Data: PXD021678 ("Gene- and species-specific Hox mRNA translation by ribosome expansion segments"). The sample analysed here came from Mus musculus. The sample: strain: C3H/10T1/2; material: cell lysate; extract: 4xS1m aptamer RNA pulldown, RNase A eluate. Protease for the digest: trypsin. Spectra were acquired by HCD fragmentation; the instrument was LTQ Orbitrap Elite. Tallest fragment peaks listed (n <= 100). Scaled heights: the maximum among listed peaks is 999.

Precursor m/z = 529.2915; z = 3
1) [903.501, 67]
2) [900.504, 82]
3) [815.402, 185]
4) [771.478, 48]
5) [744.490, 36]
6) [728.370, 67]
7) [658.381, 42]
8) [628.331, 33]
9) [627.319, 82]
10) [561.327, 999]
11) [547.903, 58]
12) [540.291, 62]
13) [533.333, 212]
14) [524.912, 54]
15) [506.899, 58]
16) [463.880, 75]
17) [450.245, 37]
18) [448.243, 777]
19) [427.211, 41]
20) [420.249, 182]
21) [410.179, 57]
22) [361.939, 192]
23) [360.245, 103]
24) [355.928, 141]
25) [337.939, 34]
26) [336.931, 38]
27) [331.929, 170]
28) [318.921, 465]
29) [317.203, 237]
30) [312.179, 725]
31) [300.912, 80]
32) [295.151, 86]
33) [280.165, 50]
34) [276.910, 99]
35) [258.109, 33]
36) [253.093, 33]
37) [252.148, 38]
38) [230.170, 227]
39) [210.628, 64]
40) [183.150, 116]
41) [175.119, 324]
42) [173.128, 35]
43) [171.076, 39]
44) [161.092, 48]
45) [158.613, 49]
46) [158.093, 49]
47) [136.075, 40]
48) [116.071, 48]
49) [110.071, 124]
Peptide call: (tmt)-SMLPLSTSLDHR
Match confidence: 99%
Mods: a TMT 6/10/11-plex tag on the N-terminus
Calculated monoisotopic mass: 1584.8497 Da
Explained intensity: 64%
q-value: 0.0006
From protein: Gem-associated protein 5 (Gemin5, Q8BX17)
Taxon: Mus musculus
Observed mass: 1584.853 Da
Stretches of unproven order: L9-D10
Labelled peaks:
* 175.119 = y1
* 312.179 = y2
* 540.291 = y4
* 627.319 = y5
* 728.370 = y6
* 815.402 = y7
* 317.203 = b1
* 448.243 = b2
* 561.327 = b3
* 658.381 = b4
* 158.093 = y1-NH3
* 295.151 = y2-NH3
* 410.179 = y3-NH3
* 420.249 = a2
* 533.333 = a3
* 253.093 = internal DH
* 110.071 = Imm-H
* 230.170 = intact tag